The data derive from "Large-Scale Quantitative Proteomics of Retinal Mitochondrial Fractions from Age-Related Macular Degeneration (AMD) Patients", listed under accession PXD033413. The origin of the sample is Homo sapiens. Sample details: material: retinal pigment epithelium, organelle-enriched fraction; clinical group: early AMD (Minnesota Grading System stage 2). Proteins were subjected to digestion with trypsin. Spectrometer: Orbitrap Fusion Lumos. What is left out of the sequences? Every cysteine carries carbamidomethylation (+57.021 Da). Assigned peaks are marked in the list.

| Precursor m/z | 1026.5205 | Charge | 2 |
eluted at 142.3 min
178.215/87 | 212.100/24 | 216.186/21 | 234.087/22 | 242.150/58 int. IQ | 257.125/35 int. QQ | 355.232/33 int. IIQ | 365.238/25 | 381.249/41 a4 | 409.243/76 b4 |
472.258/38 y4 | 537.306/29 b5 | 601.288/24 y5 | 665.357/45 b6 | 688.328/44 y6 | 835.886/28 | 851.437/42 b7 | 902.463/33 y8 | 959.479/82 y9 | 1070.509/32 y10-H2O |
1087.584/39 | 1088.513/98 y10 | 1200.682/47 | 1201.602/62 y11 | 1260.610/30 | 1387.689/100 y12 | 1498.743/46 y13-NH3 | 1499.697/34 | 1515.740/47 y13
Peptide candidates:
  [Gln->pyro-Glu]-QAIIQQWLEGTLSESTHK (high, 99%)
Theoretical neutral mass: 2051.0324 Da
Intensity explained: 73%
From protein: Conserved oligomeric Golgi complex subunit 2 (COG2, Q14746)
Location: 628-645
Species: Homo sapiens
Precursor neutral mass: 2051.026 Da